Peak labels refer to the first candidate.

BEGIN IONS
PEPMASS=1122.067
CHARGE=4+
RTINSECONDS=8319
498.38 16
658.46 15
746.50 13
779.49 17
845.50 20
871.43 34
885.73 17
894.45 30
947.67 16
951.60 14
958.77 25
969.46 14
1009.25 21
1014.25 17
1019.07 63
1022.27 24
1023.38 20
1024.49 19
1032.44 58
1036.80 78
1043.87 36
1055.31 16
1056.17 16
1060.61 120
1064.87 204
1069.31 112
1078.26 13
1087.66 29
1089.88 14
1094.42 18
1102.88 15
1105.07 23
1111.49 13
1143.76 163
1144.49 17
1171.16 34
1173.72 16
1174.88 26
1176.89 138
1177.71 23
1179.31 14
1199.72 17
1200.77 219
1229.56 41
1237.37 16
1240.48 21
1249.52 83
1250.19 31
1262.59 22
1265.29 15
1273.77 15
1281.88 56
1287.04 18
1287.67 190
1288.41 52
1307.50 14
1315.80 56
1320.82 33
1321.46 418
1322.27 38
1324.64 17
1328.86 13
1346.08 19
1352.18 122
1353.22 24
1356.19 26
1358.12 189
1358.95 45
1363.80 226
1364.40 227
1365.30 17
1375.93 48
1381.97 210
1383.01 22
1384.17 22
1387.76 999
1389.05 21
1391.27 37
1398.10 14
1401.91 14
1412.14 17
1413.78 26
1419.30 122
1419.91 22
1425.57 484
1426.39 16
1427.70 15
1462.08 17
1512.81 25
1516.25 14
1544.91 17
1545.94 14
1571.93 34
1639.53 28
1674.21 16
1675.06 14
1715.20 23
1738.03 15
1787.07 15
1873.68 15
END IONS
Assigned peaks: b8-NH3 871.43; b18^2 958.77; y9 1060.61; b22^2 1143.76; b23^2 1200.77; b13-H2O 1315.80; y35^3 1320.82; y36^3 1363.80
Call: NVIAQTNFAVSTSETRPVLTGVNWLIQENELIC(cam)TATDSHR
Certainty: 0.90
Other candidates: none found
Mods: carbamidomethylation on C33 | Monoisotopic mass: 4484.2394 Da | Matched intensity: 14% | Bond coverage: 6 of 39 | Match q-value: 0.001 | Protein: Beta sliding clamp (dnaN, P0A024) | Location: 145-184 | Species: Staphylococcus aureus | Stretches of unproven order: N1-A4, T6-V18, L19-V22, W24-L31, I32-R40

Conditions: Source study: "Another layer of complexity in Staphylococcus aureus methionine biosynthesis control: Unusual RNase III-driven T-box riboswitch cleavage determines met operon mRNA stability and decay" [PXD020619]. The sample comes from Staphylococcus aureus subsp. aureus str. Newman. Proteins were digested with trypsin. Which fragmentation method? CID. Low-resolution MS/MS; allow 0.5 m/z on fragment masses.